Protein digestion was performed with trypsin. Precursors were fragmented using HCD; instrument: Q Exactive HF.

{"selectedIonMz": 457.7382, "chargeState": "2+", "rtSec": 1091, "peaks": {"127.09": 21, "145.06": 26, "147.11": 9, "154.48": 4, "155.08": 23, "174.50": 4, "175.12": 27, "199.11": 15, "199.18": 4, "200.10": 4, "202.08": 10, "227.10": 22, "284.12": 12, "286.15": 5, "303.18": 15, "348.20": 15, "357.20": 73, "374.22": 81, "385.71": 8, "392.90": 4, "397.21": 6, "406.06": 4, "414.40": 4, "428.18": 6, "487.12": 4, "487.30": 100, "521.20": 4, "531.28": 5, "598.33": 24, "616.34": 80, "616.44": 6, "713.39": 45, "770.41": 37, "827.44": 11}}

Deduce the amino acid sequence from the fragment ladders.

The precursor is at m/z 457.7382, its charge is 2+, and its neutral mass is 913.462 Da.

The y-ion series, read from the C-terminus, with a start of 19.018 (water plus a proton):
y1 175.12: +156.10 = R
y2 303.18: +128.06 = Q
y3 374.22: +71.04 = A
y4 487.30: +113.08 = L/I
y5 616.34: +129.04 = E
y6 713.39: +97.05 = P
y7 770.41: +57.02 = G
y8 827.44: +57.03 = G
Taking the last y ion from MH+ leaves 87.03 = S

Beginning at a proton (1.007), read the b ions from the N-terminus:
b2 145.06: +144.05 = maybe G + S; order not shown
b3 202.08: +57.02 = G
b5 428.18: +226.10 = maybe E + P; order not shown

Sequence matched: SGGPELAQR (theoretical mass 913.462 Da). The masses do not tell L from I, so that choice is not read from the ladders.

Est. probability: 99%
What each peak is:
127.09 internal GP-CO
145.06 b2
155.08 internal GP
175.12 y1
199.11 internal PE-CO
200.10 internal AQ
202.08 b3
227.10 internal PE
284.12 internal GPE
286.15 y2-NH3
303.18 y2
348.20 y6-H2O^2+
357.20 y6^2+
374.22 y3
385.71 y7^2+
397.21 internal GPEL
428.18 b5
487.30 y4
598.33 y5-H2O
616.34 y5
713.39 y6
770.41 y7
827.44 y8